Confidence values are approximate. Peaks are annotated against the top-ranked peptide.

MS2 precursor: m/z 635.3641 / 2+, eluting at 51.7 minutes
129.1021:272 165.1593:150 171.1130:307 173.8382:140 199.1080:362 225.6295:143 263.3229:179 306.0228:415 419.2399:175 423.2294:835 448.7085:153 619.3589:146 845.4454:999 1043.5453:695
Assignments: internal-PT-CO 171.11 | internal-PT 199.11 | y3 419.24 | y7^2+ 423.23 | y5 619.36 | y7 845.45 | y9 1043.55
ID: ILPTPETVPFR (confidence 90%)
Modified residues: none; Calculated mass: 1268.7129 Da; Explained intensity: 71%; Source protein: Serine-protein kinase ATM (ATM, Q13315); Location: 2899-2909; Organism: Homo sapiens; Neutral mass: 1268.714 Da

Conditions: The sample under study is from Homo sapiens. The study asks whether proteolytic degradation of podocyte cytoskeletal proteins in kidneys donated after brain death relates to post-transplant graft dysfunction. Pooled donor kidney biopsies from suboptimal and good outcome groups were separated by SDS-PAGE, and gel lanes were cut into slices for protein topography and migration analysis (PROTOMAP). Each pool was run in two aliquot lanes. Experimental condition: run type: fraction series; material: kidney cortex biopsy, pooled; fraction: gel slice 03. Digestion protease: trypsin. The instrument in this experiment was Q Exactive HF.